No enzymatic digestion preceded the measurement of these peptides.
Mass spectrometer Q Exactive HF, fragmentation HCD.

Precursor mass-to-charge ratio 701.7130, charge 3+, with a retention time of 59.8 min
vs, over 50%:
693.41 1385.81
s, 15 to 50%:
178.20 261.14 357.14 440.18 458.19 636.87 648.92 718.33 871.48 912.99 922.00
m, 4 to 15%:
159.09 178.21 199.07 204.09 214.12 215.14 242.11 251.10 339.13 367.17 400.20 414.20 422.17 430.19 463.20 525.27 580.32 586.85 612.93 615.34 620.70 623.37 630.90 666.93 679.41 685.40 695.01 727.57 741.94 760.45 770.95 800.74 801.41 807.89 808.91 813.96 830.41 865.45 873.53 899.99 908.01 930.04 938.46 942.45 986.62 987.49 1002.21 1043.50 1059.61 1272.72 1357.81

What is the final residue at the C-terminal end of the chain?
Glutamate, written E.

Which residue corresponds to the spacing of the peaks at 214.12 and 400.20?
It works out to 186.08, which fits tryptophan (W) (residue mass 186.08).

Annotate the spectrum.
1385.81,b12
693.41,b12^2
922.00,b17^2
357.14,internal PGSD
912.99,b17-18^2
636.87,b11^2
718.33,y7
871.48,b16^2
458.19,internal PGSDT
261.14,y2
1272.72,b11
400.20,b3
1357.81,a12
242.11,internal PGS
214.12,b2
813.96,b15^2
623.37,b5-18
741.94,b13^2
580.32,b10^2
159.09,W immonium
215.14,internal TI

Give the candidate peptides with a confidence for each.
VNWLKARGAYLIPGSDTIE
Conf.: 0.99

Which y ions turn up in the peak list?
y2 and y7.

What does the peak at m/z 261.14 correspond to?
m/z 261.14 = y2; the last 2 residues (IE), charge 1+.

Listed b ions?
b2, b3, b10, b11, b12, b13, b15, b16 and b17.

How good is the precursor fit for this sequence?
Since the calculated m/z is 701.7126, the error works out to +0.5 ppm.